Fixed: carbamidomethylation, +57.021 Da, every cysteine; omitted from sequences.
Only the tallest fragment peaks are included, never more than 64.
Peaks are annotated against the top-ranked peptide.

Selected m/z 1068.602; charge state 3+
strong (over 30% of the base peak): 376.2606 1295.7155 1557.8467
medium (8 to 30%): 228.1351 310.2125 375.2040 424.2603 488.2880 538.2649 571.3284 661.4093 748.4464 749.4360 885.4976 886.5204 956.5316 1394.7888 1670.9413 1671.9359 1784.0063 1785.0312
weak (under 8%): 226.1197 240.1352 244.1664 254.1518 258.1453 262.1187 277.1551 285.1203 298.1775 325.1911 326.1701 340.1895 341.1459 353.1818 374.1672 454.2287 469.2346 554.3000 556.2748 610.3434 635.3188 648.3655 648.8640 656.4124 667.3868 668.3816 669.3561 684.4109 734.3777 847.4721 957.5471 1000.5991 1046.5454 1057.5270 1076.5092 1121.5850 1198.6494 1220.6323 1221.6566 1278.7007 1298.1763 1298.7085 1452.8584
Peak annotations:
228.14: int LN
240.14: b3-H2O
258.15: b3
262.12: int NF
277.16: int LY
298.18: int SPL
310.21: int PVL
326.17: int VPE
340.19: int PEL
375.20: int LNF
424.26: int PVLN
469.23: b6-H2O
488.29: int LNFL
556.27: b7-H2O
571.33: int PVLNF
635.32: int PELAHS
648.37: y11++
648.86: y11++ M+1
661.41: y5
669.36: b8-H2O
684.41: int PVLNFL
748.45: y6
885.50: y7
956.53: y8
957.55: y16-NH3++
1046.55: b11
1198.65: y10
1278.70: y11-NH3
1295.72: y11
1394.79: y12
1557.85: y13
1670.94: y14
1671.94: y14 M+1
1784.01: y15
Top hit: LGSSAASLYPVLNFLLYVPELAHSPLYIR [probable]
Theoretical neutral mass: 3202.7431 Da; Share of listed intensity explained: 66%; Protein's organism: Cavia porcellus; Order taken from the database: L1-S3, S4-V11, L12-F14, E20-L21, P25-R29

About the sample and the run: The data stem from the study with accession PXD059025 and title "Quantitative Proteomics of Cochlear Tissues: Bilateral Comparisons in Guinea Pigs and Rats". Organisms in this study: Rattus norvegicus and Cavia porcellus. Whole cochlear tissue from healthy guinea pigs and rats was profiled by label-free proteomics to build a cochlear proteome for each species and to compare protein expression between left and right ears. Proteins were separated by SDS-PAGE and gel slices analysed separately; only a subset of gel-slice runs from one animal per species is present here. The sample: run type: fraction series; material: cochlea (whole tissue); health: healthy; extract: SDS-PAGE in-gel trypsin digest; fraction: gel slice 4. Proteins were cut into peptides with trypsin. The instrument was Q Exactive, and the fragmentation method was HCD.